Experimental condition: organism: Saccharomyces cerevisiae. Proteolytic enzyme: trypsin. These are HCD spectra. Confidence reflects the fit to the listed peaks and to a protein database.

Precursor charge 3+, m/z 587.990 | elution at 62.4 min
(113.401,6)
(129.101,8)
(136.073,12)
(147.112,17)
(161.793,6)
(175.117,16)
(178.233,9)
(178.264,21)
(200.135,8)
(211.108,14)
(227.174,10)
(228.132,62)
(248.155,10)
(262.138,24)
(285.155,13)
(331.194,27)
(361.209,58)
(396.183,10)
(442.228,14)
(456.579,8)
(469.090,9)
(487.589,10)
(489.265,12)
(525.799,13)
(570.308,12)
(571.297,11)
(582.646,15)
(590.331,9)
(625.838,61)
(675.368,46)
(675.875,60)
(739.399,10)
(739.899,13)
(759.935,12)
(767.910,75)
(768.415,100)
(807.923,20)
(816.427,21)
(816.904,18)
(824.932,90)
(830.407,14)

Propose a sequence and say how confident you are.
INGQVAERPQHLIMR - 99%

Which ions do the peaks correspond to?
y1: 175.117
a2: 200.135
b2-NH3: 211.108
int. LI: 227.174
b2: 228.132
b3: 285.155
b4-NH3: 396.183
y8 2+: 525.799
y10 2+: 625.838
y11 2+: 675.368
y11 2+ iso1: 675.875
y12 2+: 739.399
y12 2+ iso1: 739.899
y13 2+: 767.910
y13 2+ iso1: 768.415
y14 2+: 824.932